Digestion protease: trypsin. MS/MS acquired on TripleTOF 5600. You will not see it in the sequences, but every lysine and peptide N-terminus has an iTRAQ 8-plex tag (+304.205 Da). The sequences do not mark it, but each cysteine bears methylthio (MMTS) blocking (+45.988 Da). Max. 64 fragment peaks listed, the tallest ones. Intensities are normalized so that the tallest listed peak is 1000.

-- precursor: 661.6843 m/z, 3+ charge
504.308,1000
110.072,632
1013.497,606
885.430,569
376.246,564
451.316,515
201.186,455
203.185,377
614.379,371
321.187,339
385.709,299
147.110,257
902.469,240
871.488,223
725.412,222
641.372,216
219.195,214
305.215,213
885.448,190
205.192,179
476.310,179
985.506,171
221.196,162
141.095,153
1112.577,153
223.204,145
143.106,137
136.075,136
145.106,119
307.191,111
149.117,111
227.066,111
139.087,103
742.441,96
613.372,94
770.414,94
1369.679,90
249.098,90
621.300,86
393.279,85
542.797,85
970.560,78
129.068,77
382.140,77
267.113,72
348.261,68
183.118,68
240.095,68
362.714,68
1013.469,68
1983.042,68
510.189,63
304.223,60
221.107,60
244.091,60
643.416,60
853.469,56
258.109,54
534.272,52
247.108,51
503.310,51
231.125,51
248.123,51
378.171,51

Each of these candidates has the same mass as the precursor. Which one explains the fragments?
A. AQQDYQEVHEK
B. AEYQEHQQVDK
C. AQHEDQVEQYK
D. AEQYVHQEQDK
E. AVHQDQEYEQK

C, namely AQHEDQVEQYK. b and y ions matched to peaks: 3 for A, 2 for B, 16 for C, 2 for D and 4 for E.

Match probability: 99%
Fragment annotation:
110.072: immonium H
136.075: immonium Y
244.091: int DQ
258.109: int EQ
305.215: tag ion
321.187: b3^2+
348.261: a1
376.246: b1
385.709: b4^2+
451.316: y1
476.310: a2
504.308: b2
613.372: a3
614.379: y2
621.300: b8^2+
641.372: b3
725.412: y3-17
742.441: y3
770.414: b4
853.469: y4-18
871.488: y4
885.430: b5
970.560: y5
985.506: a6
1013.497: b6
1112.577: b7
1369.679: b9
1983.042: precursor